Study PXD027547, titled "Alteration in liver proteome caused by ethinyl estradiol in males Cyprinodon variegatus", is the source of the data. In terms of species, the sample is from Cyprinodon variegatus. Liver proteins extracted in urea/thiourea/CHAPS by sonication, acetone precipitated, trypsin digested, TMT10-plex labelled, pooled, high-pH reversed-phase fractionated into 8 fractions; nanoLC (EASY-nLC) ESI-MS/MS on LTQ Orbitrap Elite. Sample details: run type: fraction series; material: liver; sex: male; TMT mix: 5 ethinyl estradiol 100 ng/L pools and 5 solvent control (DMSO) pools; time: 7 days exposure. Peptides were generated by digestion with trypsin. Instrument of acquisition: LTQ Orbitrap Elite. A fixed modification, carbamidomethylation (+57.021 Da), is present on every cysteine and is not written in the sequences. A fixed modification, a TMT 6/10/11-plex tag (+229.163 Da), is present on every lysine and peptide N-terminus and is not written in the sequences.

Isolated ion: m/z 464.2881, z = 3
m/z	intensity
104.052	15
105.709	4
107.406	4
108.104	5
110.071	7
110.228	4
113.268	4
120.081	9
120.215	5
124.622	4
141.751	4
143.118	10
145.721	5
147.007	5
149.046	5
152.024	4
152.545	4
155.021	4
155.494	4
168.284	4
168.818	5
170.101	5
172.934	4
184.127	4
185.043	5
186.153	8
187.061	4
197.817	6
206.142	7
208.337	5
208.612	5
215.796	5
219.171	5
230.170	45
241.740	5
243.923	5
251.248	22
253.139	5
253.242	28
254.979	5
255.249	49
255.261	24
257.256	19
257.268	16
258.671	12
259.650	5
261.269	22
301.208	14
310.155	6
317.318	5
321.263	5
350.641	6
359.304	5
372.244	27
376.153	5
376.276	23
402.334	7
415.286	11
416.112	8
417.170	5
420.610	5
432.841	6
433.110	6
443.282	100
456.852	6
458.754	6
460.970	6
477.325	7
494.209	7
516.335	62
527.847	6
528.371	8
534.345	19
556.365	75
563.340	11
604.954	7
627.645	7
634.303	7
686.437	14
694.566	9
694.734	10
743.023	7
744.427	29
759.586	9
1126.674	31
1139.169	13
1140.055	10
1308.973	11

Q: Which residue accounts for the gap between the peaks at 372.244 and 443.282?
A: That is a gap of 71.038, so it matches alanine (A) (residue mass 71.037).

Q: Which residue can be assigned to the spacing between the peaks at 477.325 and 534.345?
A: gap=57.020; residue=glycine (G); residue mass=57.021

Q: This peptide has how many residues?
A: 10 residues long.

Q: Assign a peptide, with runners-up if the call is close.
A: AAALMGIGTK
ID confidence: secure
Not ruled out: none in contention

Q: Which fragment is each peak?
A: {"imm. M": 104.052, "whole tag": 230.170, "y3-H2O++": 258.671, "b1": 301.208, "b2": 372.244, "y1": 376.276, "a3": 415.286, "b3": 443.282, "y2": 477.325, "y3-H2O": 516.335, "a4": 528.371, "y3": 534.345, "b4": 556.365, "y5-H2O": 686.437, "b6": 744.427}

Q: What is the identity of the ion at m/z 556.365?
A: m/z 556.365 is due to b4, that is, the first 4 residues (AAAL), charge 1+.